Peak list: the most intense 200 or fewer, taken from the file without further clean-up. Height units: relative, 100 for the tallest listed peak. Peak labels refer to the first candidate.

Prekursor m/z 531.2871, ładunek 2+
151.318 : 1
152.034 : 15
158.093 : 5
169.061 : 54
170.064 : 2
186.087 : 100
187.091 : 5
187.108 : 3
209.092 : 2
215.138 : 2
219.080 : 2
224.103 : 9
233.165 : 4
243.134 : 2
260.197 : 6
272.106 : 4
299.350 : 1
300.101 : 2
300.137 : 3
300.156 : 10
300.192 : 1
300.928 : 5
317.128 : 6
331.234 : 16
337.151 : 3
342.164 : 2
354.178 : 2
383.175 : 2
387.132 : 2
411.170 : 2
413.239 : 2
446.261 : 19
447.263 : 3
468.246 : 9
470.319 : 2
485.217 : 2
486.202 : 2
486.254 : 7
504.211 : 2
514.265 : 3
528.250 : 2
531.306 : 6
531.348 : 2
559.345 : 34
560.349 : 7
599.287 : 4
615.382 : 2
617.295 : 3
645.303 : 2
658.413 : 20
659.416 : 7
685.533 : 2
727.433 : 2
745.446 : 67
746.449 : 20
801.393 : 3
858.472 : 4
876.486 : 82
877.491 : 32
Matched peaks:
- 260.197: y2
- 331.234: y3
- 446.261: y4
- 559.345: y5
- 658.413: y6
- 745.446: y7
- 876.486: y8
- 186.087: b2
- 317.128: b3
- 727.433: y7-H2O
- 858.472: y8-H2O
- 169.061: b2-NH3
- 300.101: b3-NH3
- 387.132: b4-NH3
- 485.217: b5-H2O
- 486.202: b5-NH3
- 599.287: b6-NH3
- 158.093: a2
- 187.108: int SV
- 219.080: int MS
- 300.156: int IDA
- 300.192: int SVI
- 413.239: int IDAL
- 170.064: b2-NH3 isotope
- 187.091: b2 isotope
- 447.263: y4 isotope
- 560.349: y5 isotope
- 659.416: y6 isotope
- 746.449: y7 isotope
- 877.491: y8 isotope
Proposed peptides: {"GQMSVIDALK": "likely", "GQMSVLDALK": "long shot"}
The I/L forms fit the peaks equally well.
Observed mass: 1060.560 Da

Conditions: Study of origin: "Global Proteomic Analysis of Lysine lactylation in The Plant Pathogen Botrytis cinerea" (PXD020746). Recorded for this sample: organism: Botrytis cinerea; strain: B05.10; material: mycelium; genotype: wild type; medium: YEPD; extract: anti-lactyllysine enriched tryptic peptides. The proteins underwent trypsin digestion. The instrument was Q Exactive HF, and the fragmentation method was HCD.